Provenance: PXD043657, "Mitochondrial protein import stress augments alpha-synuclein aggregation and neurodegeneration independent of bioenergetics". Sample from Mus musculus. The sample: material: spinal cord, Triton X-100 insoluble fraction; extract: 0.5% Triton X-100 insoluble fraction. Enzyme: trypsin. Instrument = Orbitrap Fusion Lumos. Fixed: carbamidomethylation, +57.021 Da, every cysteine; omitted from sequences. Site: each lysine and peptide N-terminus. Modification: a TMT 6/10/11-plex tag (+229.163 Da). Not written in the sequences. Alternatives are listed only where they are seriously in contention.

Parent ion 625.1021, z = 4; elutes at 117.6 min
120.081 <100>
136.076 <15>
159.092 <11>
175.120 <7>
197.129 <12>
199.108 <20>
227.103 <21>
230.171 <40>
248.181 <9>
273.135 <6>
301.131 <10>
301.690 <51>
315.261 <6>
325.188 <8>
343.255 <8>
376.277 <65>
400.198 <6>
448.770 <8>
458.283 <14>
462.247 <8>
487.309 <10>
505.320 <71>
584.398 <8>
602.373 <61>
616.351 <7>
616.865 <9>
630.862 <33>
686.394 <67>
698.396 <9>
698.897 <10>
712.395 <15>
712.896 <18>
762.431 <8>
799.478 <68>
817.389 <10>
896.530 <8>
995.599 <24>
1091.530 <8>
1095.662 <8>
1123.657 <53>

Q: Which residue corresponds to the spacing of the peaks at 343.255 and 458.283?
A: The distance between the peaks is 115.028, which fits the residue mass of aspartate (D), 115.027.

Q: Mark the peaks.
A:
- 120.081: F immonium
- 136.076: Y immonium
- 197.129: internal-PV
- 199.108: internal-PE-CO
- 227.103: internal-PE
- 230.171: whole tag
- 273.135: internal-HY-CO
- 301.131: internal-HY
- 301.690: y3++
- 315.261: a1
- 325.188: internal-PVQ
- 343.255: b1
- 376.277: y1
- 400.198: internal-HYV
- 458.283: b2
- 462.247: internal-PVQH
- 487.309: y2-H2O
- 505.320: y2
- 602.373: y3
- 630.862: b9++
- 686.394: b4
- 712.395: b10++
- 712.896: b10++ iso1
- 799.478: b5
- 896.530: b6
- 995.599: b7
- 1095.662: a8
- 1123.657: b8

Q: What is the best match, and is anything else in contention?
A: LDLDLPVQHYVPEFPEK
ID confidence: high, 99%

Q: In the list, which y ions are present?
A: y1, y2 and y3.

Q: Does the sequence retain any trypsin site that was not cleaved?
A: None.